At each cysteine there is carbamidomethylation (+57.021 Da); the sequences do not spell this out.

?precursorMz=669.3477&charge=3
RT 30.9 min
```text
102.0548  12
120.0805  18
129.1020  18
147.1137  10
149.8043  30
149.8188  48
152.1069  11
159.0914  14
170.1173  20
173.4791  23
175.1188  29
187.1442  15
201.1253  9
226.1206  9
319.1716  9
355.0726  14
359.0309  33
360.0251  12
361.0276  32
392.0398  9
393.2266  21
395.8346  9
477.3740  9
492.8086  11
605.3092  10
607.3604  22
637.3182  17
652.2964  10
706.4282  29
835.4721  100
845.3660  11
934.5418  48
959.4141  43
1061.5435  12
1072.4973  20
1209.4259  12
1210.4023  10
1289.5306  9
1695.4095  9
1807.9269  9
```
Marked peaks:
- 175.1188: y1
- 393.2266: y3
- 607.3604: y4
- 706.4282: y5
- 835.4721: y6
- 934.5418: y7
- 845.3660: b7
- 959.4141: b8
- 1072.4973: b9
- 102.0548: imm E
- 120.0805: imm F
Peptide call: KPYPDDENLVEVK[+86.0368]FAR
Certainty: 90%
Molecular formula: C91H140N22O29
Error: +2.8 ppm
Bond coverage: 8 of 15
Protein: Puromycin-sensitive aminopeptidase (Npepps, Q11011)
Species: Mus musculus
Neutral mass: 2005.021 Da
Stretches of unproven order: K1-E7, F14-A15

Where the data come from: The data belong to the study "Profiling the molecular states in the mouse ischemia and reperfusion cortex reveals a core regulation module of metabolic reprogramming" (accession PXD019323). The sample is from Mus musculus. The digest was prepared with trypsin. Instrument: Q Exactive Plus; fragmentation: HCD.